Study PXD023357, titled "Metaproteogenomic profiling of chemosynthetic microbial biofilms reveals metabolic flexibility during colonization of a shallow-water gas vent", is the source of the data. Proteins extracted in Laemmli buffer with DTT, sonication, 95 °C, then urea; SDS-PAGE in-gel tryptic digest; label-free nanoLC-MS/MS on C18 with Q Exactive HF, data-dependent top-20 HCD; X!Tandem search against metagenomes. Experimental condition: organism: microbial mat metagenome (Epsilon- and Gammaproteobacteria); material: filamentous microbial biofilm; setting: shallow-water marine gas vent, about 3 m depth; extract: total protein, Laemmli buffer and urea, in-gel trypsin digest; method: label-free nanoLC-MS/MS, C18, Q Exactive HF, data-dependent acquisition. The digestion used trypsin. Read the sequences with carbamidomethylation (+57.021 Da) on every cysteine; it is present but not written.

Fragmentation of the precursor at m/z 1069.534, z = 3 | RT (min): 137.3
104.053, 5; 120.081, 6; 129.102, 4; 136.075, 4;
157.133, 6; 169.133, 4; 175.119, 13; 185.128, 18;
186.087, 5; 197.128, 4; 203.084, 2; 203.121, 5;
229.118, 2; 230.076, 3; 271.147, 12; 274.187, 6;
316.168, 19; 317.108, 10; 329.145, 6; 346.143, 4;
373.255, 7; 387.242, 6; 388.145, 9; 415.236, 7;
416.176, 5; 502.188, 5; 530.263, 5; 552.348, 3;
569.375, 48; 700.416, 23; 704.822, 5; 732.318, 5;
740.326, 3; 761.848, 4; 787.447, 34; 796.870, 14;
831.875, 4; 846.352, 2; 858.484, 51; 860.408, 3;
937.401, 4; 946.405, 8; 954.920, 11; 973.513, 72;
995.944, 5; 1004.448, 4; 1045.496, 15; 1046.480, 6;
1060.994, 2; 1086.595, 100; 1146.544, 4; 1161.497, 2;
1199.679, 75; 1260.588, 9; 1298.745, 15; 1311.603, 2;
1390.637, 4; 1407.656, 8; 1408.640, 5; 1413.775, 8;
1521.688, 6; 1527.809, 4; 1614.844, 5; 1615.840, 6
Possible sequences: not identified
Precursor neutral mass: 3205.580 Da